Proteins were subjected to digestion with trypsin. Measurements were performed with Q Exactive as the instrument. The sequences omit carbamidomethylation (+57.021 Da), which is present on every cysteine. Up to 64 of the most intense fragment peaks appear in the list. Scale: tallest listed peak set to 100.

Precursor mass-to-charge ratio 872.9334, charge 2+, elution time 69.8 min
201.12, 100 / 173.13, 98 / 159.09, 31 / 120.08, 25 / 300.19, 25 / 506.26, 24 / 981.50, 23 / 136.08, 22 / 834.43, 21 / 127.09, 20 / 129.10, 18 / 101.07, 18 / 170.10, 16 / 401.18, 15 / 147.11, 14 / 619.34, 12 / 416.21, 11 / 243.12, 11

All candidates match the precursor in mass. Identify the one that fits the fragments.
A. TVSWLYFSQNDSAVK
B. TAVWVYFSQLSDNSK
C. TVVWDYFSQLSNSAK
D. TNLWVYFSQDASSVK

C
b and y ions matched in the spectrum: 2 for A, 1 for B, 7 for C and 1 for D.

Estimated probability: 99%
Peaks accounted for: Imm-Q at 101.07 | Imm-F at 120.08 | y1-H2O at 129.10 | Imm-Y at 136.08 | y1 at 147.11 | Imm-W at 159.09 | a2 at 173.13 | b2 at 201.12 | b3 at 300.19 | int. VWD at 401.18 | int. SQLS at 416.21 | y5 at 506.26 | y6 at 619.34 | y8 at 834.43 | y9 at 981.50